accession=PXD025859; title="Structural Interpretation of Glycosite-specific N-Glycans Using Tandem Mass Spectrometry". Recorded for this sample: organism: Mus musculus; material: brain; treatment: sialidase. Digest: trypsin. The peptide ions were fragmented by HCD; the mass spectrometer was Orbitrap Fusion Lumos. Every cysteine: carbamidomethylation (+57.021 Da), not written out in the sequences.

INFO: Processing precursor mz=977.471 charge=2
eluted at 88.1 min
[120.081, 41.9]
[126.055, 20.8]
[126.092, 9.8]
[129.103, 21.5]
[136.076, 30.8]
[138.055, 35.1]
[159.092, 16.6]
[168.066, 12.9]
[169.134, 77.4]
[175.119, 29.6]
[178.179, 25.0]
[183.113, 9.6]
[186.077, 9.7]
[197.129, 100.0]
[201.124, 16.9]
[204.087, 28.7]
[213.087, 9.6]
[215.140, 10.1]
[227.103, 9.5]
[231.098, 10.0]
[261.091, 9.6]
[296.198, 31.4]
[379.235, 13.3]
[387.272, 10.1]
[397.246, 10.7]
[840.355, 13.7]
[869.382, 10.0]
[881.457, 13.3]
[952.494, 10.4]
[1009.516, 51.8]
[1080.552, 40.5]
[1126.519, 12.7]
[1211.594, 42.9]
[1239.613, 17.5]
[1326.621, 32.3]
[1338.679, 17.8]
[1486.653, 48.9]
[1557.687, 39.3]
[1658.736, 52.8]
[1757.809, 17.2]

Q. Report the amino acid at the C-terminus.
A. Residue: arginine (R).

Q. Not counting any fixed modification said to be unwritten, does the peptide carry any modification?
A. Modifications to report: none.

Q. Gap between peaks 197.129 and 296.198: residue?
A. The match is valine (V): gap 99.069, residue mass 99.068.

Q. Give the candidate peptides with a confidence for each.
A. PVVTACDMAGAAMYELVR
How sure: 99%

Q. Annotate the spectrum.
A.
| m/z | ion |
|---|---|
| 175.119 | y1 |
| 387.272 | y3 |
| 881.457 | y7 |
| 952.494 | y8 |
| 1009.516 | y9 |
| 1080.552 | y10 |
| 1211.594 | y11 |
| 1326.621 | y12 |
| 1486.653 | y13 |
| 1557.687 | y14 |
| 1658.736 | y15 |
| 1757.809 | y16 |
| 197.129 | b2 |
| 296.198 | b3 |
| 397.246 | b4 |
| 379.235 | b4-H2O |
| 169.134 | a2 |
| 183.113 | int. VT-H2O |
| 201.124 | int. VT |
| 136.076 | immonium Y |

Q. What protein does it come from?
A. V-type proton ATPase catalytic subunit A (ATP6V1A, P38606, Homo sapiens), residues 27 to 44; the same sequence is also encoded elsewhere (other genes: 2).

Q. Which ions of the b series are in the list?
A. b2, b3 and b4.